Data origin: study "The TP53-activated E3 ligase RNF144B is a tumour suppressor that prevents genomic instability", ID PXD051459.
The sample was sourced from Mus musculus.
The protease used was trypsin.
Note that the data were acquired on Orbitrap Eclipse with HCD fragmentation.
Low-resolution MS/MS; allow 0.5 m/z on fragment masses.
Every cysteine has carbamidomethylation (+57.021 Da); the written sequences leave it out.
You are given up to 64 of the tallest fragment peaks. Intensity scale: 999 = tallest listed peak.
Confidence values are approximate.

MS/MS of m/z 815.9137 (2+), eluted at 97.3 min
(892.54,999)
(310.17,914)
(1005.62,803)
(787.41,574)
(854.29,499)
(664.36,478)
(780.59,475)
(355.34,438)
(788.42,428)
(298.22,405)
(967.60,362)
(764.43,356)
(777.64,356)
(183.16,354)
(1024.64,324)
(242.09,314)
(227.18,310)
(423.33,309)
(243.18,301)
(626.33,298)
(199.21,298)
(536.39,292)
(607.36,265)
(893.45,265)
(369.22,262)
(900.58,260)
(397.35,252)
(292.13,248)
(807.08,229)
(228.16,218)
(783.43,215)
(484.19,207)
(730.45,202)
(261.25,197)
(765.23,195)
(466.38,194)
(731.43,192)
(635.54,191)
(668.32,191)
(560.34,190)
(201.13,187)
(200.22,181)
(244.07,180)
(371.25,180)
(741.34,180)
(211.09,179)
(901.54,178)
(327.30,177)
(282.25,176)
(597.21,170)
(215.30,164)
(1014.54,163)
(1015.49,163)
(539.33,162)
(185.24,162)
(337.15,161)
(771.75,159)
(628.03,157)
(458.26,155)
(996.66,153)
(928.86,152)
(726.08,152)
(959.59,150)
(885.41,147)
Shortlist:
1. ELLQLADALGPSICM, probability 0.99
Chemical formula: C70H119N17O23S2
Explained intensity: 22%
Bond coverage: 5 of 14
Taxon: Mus musculus
Cleavage: one end was not made by the enzyme
Residues the ladder does not order: E1-D7, A8-L9, P11-S12, C14-M15
Interpreted peaks: 310.17 [y2], 664.36 [y6], 967.60 [b9], 1024.64 [b10], 423.33 [y3], 607.36 [y5], 292.13 [y2-18], 807.08 [parent-18^2+], 783.43 [b7], 466.38 [b4-18], 215.30 [a2], 996.66 [a10]